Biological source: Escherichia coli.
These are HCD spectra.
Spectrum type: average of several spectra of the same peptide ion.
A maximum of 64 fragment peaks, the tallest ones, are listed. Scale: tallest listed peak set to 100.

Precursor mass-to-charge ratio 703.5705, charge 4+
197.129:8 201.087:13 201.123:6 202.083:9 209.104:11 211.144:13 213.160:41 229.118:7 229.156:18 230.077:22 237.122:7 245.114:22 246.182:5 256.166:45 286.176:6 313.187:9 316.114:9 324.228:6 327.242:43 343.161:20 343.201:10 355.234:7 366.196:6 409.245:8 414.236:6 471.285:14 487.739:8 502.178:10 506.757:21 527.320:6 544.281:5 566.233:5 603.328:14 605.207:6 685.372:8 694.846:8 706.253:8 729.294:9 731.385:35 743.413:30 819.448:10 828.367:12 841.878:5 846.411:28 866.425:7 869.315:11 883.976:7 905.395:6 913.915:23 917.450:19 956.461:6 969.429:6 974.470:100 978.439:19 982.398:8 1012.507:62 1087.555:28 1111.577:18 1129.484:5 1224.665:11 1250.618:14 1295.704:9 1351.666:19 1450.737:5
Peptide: IAAVAEDGEPC[+305.0682]VTYIGADGAGHYVK
Match confidence: 99%
PTMs: glutathionylation on C11
Elemental formula: C120H183N31O43S2
Matched intensity: 52%
Taxon: Escherichia coli
Order not shown by the fragments: I1-A3, A5-E9, P10-C11, G19-A20, G21-H22, V24-K25
Labelled peaks: 201.087 int AE, 201.123 int VT, 229.156 y2-NH3, 246.182 y2, 256.166 b3, 313.187 int AAVA, 316.114 int AED, 327.242 a4, 355.234 b4, 366.196 y7++, 409.245 y3, 487.739 y10++, 544.281 y11++, 603.328 y5, 605.207 int PC[+305.0682]V, 706.253 int PC[+305.0682]VT, 731.385 y7, 846.411 y8, 869.315 int PC[+305.0682]VTY, 917.450 y9, 956.461 y10-H2O, 969.429 y16-H2O++, 974.470 y10, 978.439 y16++, 982.398 int PC[+305.0682]VTYI, 1087.555 y11, 1250.618 y12, 1351.666 y13, 1450.737 y14